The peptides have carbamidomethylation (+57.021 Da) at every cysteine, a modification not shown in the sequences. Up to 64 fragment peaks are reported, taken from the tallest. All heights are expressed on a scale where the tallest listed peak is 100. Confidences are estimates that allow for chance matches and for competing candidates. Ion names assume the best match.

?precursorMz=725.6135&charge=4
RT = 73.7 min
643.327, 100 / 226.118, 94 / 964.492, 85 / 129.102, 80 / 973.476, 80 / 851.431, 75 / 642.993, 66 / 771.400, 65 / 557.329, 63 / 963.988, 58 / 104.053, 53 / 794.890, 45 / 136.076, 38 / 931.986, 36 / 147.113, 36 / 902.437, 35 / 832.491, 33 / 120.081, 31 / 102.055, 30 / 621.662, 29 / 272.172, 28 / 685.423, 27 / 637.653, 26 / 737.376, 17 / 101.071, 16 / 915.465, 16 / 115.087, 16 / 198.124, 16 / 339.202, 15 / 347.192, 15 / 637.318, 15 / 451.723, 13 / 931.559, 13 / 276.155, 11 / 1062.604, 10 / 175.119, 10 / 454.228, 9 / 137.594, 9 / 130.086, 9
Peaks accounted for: y(1) (147.113) | y(2) (276.155) | y(3) (347.192) | y(5) (557.329) | y(6) (685.423) | y(7) (832.491) | y(8) (931.559) | y(9) (1062.604) | y(12)++ (737.376) | y(13)++ (794.890) | y(14)++ (851.431) | y(15)++ (915.465) | y(16)++ (963.988) | y(16)+++ (642.993) | b(8) (771.400) | b(9) (902.437) | b(9)++ (451.723) | b(10) (973.476) | y(1)-H2O (129.102) | y(1)-NH3 (130.086) | y(16)-CH4SO++ (931.986) | b(4)-NH3 (339.202) | internal PQ-CO (198.124) | internal PQ (226.118) | internal PQID (454.228) | immonium Q (101.071) | immonium E (102.055) | immonium M (104.053) | immonium F (120.081) | immonium Y (136.076) | y(16)+++ iso1 (643.327) | y(16)++ iso1 (964.492)
First choice: LKGGTNAEMAPQIDYTM[Oxidation]MVFKPIAEK, 0.70; LKGGTNAEMAPQIDYTMM[Oxidation]VFKPIAEK, 0.25

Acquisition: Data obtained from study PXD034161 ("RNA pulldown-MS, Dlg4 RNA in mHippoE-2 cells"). The sample was taken from Mus musculus. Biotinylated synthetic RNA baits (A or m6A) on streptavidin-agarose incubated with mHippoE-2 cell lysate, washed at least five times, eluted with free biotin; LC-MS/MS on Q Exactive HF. Conditions of this sample: strain: mHippoE-2; material: hippocampal cell line lysate; extract: RNA pulldown, streptavidin-agarose, biotin elution. Digestion: trypsin. The data come from Q Exactive HF.